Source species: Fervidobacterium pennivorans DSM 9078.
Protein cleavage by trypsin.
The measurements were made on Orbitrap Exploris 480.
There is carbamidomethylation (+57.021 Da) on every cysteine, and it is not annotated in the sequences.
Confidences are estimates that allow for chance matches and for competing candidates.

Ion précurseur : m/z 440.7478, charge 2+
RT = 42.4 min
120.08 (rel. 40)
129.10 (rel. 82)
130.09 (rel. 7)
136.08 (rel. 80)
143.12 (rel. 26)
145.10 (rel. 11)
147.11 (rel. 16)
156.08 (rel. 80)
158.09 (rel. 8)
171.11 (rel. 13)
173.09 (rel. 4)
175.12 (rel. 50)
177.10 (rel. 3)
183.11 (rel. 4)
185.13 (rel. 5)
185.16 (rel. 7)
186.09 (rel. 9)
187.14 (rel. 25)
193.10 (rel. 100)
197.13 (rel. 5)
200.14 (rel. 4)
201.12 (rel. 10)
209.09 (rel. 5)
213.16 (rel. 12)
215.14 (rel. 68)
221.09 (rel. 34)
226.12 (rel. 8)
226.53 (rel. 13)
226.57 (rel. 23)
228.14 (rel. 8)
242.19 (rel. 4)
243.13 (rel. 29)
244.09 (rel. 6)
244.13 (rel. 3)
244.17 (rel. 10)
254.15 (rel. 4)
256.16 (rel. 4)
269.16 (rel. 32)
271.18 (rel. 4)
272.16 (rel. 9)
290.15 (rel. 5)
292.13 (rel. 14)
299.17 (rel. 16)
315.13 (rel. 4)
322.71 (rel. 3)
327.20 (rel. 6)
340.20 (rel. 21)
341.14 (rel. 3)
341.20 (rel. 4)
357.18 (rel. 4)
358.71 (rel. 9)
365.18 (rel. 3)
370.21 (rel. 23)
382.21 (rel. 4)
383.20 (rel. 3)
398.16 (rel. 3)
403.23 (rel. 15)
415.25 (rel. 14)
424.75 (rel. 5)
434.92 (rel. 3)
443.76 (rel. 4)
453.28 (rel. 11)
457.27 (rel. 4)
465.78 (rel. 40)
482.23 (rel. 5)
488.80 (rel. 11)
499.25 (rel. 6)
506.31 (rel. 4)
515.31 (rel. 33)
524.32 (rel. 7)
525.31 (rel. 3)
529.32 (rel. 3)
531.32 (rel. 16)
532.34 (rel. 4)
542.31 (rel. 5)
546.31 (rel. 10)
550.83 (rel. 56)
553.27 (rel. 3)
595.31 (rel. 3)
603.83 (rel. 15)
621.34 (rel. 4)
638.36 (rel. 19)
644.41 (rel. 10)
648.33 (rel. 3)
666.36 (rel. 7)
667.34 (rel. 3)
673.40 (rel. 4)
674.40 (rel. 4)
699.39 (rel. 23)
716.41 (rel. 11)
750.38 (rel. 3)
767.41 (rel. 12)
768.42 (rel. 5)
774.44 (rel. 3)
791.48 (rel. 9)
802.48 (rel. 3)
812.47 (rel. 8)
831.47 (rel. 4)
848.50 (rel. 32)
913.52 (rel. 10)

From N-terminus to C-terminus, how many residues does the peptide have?
Peptide length = 8 residues.

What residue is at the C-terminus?
Histidine, written H.

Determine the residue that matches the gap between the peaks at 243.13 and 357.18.
Peak-to-peak difference 114.05; matches asparagine (N), residue mass 114.04.

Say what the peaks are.
156.08 is y1; 215.14 is a2; 243.13 is b2; 256.16 is int ALA; 269.16 is y2; 299.17 is int NAL; 315.13 is int ENA; 340.20 is y3; 357.18 is b3; 370.21 is int NALA; 453.28 is y4; 524.32 is y5; 595.31 is b6-NH3; 621.34 is y6-NH3; 638.36 is y6; 750.38 is y7-NH3; 767.41 is y7

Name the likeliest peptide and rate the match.
  IENALALH (99%)

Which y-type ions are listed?
y1, y2, y3, y4, y5, y6 and y7.

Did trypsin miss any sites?
Count: 0.